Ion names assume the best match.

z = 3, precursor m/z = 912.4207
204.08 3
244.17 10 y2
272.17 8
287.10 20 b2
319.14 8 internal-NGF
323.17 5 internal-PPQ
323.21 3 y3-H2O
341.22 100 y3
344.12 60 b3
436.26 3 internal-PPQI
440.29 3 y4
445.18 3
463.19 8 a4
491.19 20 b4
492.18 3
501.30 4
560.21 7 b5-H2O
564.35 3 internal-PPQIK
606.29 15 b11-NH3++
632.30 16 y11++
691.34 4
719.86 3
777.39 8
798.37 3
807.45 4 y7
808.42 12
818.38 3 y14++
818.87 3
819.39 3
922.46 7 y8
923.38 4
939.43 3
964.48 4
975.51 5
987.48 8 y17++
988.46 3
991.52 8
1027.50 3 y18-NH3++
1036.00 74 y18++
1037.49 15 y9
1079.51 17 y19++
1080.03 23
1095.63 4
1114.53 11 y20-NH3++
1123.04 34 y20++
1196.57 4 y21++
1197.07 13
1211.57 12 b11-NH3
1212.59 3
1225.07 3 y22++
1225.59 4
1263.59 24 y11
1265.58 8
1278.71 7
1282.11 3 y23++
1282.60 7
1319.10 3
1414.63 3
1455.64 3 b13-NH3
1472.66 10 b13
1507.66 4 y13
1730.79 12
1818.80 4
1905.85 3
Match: [Carbamyl]-ENGFSSPPQIKDEPEDDGYFVPPK (99%)
PTMs: carbamylation on the N-terminus
Molecular formula: C122H175N29O43
Calculated monoisotopic mass: 2734.2399 Da
Mass error: +0.2 ppm
Share of listed intensity explained: 74%
Protein: DNA topoisomerase 1 (TOP1, P11387)
Location: 107-130

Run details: The sample derives from Homo sapiens. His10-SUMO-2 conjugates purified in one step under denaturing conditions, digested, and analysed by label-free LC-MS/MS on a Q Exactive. Proteolysis was carried out with trypsin. For these spectra the fragmentation method was HCD.